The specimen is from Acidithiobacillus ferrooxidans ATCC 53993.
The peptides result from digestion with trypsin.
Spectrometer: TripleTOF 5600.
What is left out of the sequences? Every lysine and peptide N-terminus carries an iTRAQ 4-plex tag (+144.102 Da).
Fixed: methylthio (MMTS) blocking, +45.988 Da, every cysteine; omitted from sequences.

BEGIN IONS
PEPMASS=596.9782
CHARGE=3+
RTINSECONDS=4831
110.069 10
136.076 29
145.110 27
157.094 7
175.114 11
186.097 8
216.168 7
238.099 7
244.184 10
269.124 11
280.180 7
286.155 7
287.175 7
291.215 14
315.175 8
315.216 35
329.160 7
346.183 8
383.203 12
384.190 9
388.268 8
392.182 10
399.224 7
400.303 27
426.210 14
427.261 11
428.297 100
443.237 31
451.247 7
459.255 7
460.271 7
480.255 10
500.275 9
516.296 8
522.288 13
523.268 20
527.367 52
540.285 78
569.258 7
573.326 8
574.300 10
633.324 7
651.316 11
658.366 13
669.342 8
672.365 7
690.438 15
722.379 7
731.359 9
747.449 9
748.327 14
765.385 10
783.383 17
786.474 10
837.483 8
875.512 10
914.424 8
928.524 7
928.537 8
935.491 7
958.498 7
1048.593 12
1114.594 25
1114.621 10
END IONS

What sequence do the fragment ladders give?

Charge 3+ and m/z 596.9782 put the neutral mass of the precursor at 1787.913 Da.

y fragments, read from the C-terminus, starting with one water and one proton (19.018):
y(n) 346.183: +327.165 = an unread stretch
y(n) 443.237: +97.054 = P
y(n) 540.285: +97.048 = P
y(n) 669.342: +129.057 = E
y(n) 783.383: +114.041 = N
y(n) 914.424: +131.041 = M
The gap from the last y ion to the whole peptide (MH+) is 874.50, which corresponds to an unread stretch

The b ions, taken from the N-terminus, build up from a proton (1.007):
b2 315.216: +314.209 = maybe A + V, or G + L/I, after taking off the terminal +144.10; order not shown
b3 428.297: +113.081 = L/I
b4 527.367: +99.070 = V
b5 690.438: +163.071 = Y
b6 747.449: +57.011 = G
b7 875.512: +128.063 = Q

Together the steps give [314.209 Da]LVYGQMNEPP[327.165 Da], with each open stretch written as its mass. Each L may be isoleucine.

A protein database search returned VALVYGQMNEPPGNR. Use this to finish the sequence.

314.209 = (itraq4)-VA (calculated 314.208)
327.165 = GNR (calculated 327.166)
The peptide's calculated mass is 1787.911 Da.

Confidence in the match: confident, 99%
Labelled peaks: 428.297: b3; 540.285: y5; 527.367: b4; 315.216: b2; 443.237: y4; 136.076: Y immonium; 400.303: a3; 145.110: whole tag; 523.268: y5-NH3; 783.383: y7; 690.438: b5; 426.210: y4-NH3; 651.316: y6-H2O; 269.124: internal-PGN; 875.512: b7; 747.449: b6; 914.424: y8; 346.183: y3; 669.342: y6; 329.160: y3-NH3